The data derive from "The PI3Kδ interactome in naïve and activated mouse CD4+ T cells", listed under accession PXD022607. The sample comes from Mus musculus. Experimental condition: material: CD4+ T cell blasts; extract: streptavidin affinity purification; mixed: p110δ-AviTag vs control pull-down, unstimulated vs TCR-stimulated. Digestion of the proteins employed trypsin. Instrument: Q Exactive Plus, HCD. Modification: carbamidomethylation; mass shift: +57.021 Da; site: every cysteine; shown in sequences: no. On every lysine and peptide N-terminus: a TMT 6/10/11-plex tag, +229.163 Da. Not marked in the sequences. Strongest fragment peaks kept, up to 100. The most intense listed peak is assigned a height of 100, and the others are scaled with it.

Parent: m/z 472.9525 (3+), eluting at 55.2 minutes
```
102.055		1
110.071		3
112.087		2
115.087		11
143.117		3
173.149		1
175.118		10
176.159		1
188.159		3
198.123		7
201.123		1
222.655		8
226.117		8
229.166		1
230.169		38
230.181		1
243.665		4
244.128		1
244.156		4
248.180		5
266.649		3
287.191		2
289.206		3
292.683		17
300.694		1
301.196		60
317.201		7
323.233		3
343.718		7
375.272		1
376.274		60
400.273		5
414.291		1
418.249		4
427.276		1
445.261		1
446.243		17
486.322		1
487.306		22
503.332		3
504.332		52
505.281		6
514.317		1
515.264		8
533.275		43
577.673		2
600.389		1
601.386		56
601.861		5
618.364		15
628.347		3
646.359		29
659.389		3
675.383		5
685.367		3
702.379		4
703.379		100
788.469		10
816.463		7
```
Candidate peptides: {"SESLGIPQK": "firm"}
Modifications: only the fixed ones
Molecular formula: C57[13C]8H111N13[15N]2O19
Calculated mass: 1415.8390 Da
Precursor error: -2.3 ppm
Matched intensity: 85%
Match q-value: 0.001
Residues the ladder does not order: none
Labelled peaks: y1 at 376.27; y2 at 504.33; y3 at 601.39; y3²⁺ at 301.20; b1 at 317.20; b2 at 446.24; b3 at 533.28; b4 at 646.36; b5 at 703.38; b6 at 816.46; y2-H2O at 486.32; y2-NH3 at 487.31; y2-NH3²⁺ at 244.16; y3-NH3²⁺ at 292.68; b3-H2O at 515.26; b4-H2O at 628.35; b5-H2O at 685.37; a1 at 289.21; a2 at 418.25; a3 at 505.28; a4 at 618.36; a5 at 675.38; a6 at 788.47; int PQ-CO at 198.12; int SL at 201.12; int PQ at 226.12; immonium E at 102.06; whole tag at 230.17